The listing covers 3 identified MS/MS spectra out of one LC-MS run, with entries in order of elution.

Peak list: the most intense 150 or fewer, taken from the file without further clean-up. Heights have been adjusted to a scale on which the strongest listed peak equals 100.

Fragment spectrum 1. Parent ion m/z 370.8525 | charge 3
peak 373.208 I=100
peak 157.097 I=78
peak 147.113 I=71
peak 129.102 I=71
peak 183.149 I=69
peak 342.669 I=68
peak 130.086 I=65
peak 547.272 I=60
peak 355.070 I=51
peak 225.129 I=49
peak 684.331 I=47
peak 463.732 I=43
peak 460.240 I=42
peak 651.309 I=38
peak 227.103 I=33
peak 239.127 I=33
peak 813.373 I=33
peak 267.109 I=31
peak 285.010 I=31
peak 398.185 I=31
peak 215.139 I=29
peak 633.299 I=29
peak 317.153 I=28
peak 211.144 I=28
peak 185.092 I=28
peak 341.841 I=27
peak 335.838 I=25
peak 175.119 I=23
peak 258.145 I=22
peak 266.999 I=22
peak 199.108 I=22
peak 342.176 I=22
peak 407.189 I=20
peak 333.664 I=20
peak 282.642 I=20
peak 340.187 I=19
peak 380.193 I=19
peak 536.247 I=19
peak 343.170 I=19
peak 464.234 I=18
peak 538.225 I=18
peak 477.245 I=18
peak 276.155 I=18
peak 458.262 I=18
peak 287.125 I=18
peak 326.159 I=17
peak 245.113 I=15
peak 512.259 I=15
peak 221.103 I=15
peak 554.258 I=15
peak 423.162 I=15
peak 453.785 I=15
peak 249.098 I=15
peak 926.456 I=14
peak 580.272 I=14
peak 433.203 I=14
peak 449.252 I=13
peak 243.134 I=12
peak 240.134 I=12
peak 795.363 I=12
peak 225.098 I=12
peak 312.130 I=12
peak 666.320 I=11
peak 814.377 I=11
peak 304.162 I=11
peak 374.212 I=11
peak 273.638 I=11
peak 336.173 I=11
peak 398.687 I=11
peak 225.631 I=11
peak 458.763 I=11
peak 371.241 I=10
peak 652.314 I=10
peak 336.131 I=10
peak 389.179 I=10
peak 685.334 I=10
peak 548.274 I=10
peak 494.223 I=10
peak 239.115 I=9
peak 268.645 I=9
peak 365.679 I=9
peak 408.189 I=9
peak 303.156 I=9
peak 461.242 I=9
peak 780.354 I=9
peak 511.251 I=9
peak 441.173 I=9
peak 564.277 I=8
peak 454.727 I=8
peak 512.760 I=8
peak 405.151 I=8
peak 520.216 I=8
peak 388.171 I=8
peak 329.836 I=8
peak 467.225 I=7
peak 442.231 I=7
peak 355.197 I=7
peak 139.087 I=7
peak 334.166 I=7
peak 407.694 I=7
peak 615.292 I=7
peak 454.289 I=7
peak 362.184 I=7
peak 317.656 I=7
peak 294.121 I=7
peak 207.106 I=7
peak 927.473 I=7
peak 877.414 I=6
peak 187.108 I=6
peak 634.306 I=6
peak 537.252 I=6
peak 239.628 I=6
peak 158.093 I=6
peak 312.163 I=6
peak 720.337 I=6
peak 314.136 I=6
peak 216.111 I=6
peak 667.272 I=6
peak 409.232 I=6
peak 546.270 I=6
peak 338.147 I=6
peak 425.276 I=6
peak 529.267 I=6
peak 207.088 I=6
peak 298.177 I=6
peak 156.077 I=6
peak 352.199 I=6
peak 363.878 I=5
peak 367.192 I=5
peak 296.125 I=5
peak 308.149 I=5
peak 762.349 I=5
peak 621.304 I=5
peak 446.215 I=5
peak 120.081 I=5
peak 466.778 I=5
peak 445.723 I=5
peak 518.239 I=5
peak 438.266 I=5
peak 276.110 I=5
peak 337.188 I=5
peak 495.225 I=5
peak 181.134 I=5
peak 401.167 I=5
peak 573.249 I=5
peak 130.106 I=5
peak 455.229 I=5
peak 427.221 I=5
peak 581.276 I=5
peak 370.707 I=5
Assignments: y_1 at 147.113 | y_2 at 276.155 | y_3 at 373.208 | y_3++ at 187.108 | y_4 at 460.240 | y_5 at 547.272 | y_6 at 684.331 | y_6++ at 342.669 | y_7 at 813.373 | y_7++ at 407.189 | y_8 at 926.456 | y_8++ at 463.732 | y_9++ at 512.259 | y_9+++ at 341.841 | b_2 at 185.092 | b_3 at 298.177 | b_4 at 427.221 | b_5 at 564.277 | b_5++ at 282.642 | b_6 at 651.309 | b_6++ at 326.159 | y_1-H2O at 129.102 | y_1-NH3 at 130.086 | y_2-H2O at 258.145 | y_3-H2O at 355.197 | y_4-H2O at 442.231 | y_5-H2O at 529.267 | y_6-H2O at 666.320 | y_6-H2O++ at 333.664 | y_7-H2O at 795.363 | y_7-H2O++ at 398.185 | y_8-H2O++ at 454.727 | b_5-H2O at 546.270 | b_5-H2O++ at 273.638 | b_6-H2O at 633.299 | b_6-H2O++ at 317.153 | b_7-H2O at 720.337 | a_2 at 157.097 | int. PL-CO at 183.149 | int. PE-CO at 199.108 | int. HS-H2O at 207.088 | int. PL at 211.144 | int. LE-CO at 215.139 | int. HS at 225.098 | int. PE at 227.103 | int. EH-CO at 239.115 | int. LE at 243.134 | int. EH-H2O at 249.098 | int. EH at 267.109 | int. HSS-H2O at 294.121 | int. SPE-H2O at 296.125 | int. HSS at 312.130 | int. SPE at 314.136 | int. PLE at 340.187 | int. LEH-H2O at 362.184 | int. LEH at 380.193 | int. SSPE at 401.167 | int. EHSS at 441.173 | int. LEHS at 467.225 | int. PLEH at 477.245 | y_1-H2O M+1 at 130.106 | b_6-H2O++ M+1 at 317.656 | y_6-H2O++ M+1 at 334.166 | y_9+++ M+1 at 342.176 | y_6++ M+1 at 343.170 | y_3 M+1 at 374.212 | y_7-H2O++ M+1 at 398.687 | y_7++ M+1 at 407.694 | y_8-H2O++ M+1 at 455.229 | y_4 M+1 at 461.242 | y_8++ M+1 at 464.234 | y_9++ M+1 at 512.760 | y_5 M+1 at 548.274 | b_6-H2O M+1 at 634.306 | b_6 M+1 at 652.314 | y_6 M+1 at 685.334 | y_7 M+1 at 814.377
Peptide: SPLEHSSPEK
How sure: high
Chemical formula: C47H75N13O18
Bond coverage: 9 of 9

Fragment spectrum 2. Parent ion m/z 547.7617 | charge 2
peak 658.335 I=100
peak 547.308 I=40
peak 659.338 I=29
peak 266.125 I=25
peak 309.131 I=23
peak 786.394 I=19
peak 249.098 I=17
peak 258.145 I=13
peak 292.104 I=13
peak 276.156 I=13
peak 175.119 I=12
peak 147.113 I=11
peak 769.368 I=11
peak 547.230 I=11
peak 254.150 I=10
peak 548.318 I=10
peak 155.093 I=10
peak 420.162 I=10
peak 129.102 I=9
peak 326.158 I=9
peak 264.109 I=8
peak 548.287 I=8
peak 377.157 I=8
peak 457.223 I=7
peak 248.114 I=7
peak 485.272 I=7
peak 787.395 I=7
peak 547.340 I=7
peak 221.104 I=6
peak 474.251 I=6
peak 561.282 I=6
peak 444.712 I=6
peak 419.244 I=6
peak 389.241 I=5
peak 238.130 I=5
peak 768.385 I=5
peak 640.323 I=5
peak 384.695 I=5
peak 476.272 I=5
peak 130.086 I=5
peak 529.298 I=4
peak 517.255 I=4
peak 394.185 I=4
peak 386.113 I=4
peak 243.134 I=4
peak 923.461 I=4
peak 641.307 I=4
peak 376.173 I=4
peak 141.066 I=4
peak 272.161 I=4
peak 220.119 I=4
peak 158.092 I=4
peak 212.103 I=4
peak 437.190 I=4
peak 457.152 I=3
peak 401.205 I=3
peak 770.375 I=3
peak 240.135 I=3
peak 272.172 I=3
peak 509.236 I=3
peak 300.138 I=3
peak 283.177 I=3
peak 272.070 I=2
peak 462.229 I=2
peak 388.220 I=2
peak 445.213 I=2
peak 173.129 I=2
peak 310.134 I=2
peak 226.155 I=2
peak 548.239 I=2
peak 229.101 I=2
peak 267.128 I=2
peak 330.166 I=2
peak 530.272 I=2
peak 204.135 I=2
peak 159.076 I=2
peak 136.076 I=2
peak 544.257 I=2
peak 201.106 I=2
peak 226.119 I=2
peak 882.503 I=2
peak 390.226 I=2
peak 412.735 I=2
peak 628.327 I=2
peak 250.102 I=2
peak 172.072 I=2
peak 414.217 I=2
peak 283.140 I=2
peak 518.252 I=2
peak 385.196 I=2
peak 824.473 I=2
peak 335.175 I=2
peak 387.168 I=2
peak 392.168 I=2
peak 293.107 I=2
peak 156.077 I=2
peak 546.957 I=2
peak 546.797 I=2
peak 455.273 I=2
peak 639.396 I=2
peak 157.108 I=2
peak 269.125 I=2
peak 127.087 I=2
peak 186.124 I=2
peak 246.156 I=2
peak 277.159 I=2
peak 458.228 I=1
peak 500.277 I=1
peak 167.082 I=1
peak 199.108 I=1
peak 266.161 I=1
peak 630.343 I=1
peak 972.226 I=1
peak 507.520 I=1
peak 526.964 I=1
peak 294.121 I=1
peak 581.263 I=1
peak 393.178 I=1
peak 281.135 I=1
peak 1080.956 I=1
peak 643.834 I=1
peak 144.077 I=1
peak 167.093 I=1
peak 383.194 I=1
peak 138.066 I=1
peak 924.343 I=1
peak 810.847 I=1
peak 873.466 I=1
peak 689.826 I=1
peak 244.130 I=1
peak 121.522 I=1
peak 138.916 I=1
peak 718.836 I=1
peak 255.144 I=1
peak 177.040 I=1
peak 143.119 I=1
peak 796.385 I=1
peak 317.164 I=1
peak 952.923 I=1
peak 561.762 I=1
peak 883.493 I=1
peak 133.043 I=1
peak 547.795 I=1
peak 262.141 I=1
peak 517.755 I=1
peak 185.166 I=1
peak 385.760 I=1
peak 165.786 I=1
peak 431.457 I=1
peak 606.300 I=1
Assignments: y_1 at 175.119 | y_2 at 246.156 | y_4 at 474.251 | y_5 at 561.282 | y_6 at 658.335 | y_7 at 786.394 | y_8 at 923.461 | y_8++ at 462.229 | b_1 at 172.072 | b_2 at 309.131 | b_3 at 437.190 | y_1-H2O at 157.108 | y_1-NH3 at 158.092 | y_4-NH3 at 457.223 | y_5-NH3 at 544.257 | y_6-H2O at 640.323 | y_6-NH3 at 641.307 | y_7-H2O at 768.385 | y_7-NH3 at 769.368 | y_7-H2O++ at 384.695 | b_2-NH3 at 292.104 | b_3-NH3 at 420.162 | a_1 at 144.077 | a_2 at 281.135 | int. PM-CO at 201.106 | int. QP at 226.119 | int. PM at 229.101 | int. HQ-CO at 238.130 | int. HQ at 266.125 | int. PMA at 300.138 | int. SPMA at 387.168 | int. HQ M+1 at 267.128 | b_2-NH3 M+1 at 293.107 | b_2 M+1 at 310.134 | y_7-H2O++ M+1 at 385.196 | y_4-NH3 M+1 at 458.228 | y_6 M+1 at 659.338 | y_7-NH3 M+1 at 770.375 | y_7 M+1 at 787.395
Peptide: [+43.0058]-QHQPSPMAR
How sure: high
Chemical formula: C44H71N17O14S
Bond coverage: 7 of 8

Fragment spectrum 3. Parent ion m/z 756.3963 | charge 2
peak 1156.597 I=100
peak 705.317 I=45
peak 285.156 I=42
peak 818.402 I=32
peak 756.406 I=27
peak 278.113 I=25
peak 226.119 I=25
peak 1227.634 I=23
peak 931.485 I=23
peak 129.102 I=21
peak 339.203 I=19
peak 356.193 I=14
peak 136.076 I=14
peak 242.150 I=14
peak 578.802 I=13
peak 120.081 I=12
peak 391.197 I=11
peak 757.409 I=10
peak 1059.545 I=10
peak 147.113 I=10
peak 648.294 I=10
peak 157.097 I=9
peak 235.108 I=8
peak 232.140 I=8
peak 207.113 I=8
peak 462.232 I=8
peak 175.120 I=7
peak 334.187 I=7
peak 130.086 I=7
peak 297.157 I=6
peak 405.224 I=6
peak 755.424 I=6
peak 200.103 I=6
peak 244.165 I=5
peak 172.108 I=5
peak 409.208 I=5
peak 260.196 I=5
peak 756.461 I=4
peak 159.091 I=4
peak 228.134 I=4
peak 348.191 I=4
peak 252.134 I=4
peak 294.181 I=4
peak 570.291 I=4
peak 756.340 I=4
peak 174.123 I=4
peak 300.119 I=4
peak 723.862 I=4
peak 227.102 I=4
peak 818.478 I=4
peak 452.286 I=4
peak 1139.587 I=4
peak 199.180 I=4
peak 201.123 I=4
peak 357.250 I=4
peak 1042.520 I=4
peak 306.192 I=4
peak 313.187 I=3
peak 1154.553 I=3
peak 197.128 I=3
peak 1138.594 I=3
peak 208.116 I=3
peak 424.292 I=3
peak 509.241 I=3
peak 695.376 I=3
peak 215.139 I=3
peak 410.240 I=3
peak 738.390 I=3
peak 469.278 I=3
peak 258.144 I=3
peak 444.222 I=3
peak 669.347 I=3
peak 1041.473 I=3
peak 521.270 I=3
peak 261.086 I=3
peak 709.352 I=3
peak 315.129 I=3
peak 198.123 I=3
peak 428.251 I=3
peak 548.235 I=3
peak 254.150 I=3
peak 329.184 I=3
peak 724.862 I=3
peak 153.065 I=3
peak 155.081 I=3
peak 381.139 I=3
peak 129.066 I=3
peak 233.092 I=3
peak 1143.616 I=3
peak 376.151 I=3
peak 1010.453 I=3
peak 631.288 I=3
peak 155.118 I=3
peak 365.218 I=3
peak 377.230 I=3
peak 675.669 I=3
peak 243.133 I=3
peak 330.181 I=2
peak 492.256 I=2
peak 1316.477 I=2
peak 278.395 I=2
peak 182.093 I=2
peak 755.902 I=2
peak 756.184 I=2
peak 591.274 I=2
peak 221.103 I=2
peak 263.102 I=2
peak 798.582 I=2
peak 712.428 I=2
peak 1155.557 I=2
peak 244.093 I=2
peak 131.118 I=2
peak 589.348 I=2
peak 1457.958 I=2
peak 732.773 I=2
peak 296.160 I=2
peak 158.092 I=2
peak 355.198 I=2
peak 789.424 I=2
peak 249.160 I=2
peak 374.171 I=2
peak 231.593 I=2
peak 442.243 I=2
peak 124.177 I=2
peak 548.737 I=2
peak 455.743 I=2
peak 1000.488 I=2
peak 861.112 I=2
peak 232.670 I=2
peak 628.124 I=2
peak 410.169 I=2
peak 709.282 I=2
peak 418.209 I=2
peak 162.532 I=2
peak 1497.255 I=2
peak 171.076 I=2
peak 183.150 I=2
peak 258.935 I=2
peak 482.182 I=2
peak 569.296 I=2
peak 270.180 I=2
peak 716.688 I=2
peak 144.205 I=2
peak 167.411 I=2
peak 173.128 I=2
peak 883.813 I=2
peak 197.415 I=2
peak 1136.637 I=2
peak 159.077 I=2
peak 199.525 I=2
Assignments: y_1 at 175.120 | y_2 at 232.140 | y_4 at 462.232 | y_5 at 591.274 | y_6 at 648.294 | y_7 at 705.317 | y_8 at 818.402 | y_9 at 931.485 | y_10 at 1059.545 | y_11 at 1156.597 | y_11++ at 578.802 | y_12 at 1227.634 | b_1 at 157.097 | b_2 at 285.156 | b_3 at 356.193 | y_1-NH3 at 158.092 | y_4-H2O at 444.222 | y_10-NH3 at 1042.520 | y_10-H2O++ at 521.270 | y_11-H2O at 1138.594 | y_11-NH3++ at 570.291 | y_13-H2O++ at 669.347 | a_1 at 129.102 | int. QA-CO at 172.108 | int. PQ-CO at 198.123 | int. QA at 200.103 | int. PQ at 226.119 | int. LGG at 228.134 | int. QL at 242.150 | int. GGE at 244.093 | int. QAP at 297.157 | int. PQL at 339.203 | int. APQL at 410.240 | int. PQLL at 452.286
Peptide: [+43.0058]-IQAPQLLGGETEGR
How sure: high
Chemical formula: C63H106N20O23
Bond coverage: 12 of 13

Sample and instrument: Source organism: Homo sapiens. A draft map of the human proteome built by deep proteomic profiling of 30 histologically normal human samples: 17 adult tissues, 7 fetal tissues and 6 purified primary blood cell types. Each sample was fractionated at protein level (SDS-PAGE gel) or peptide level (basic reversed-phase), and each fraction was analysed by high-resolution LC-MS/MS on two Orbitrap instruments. Sample conditions: clinical group: histologically normal; time: adult; material: monocytes; extract: basic reversed-phase peptide fractionation; method: basic reversed-phase fractionation, LTQ Orbitrap Elite; fraction: 11. Protein digestion was performed with trypsin. These are HCD spectra.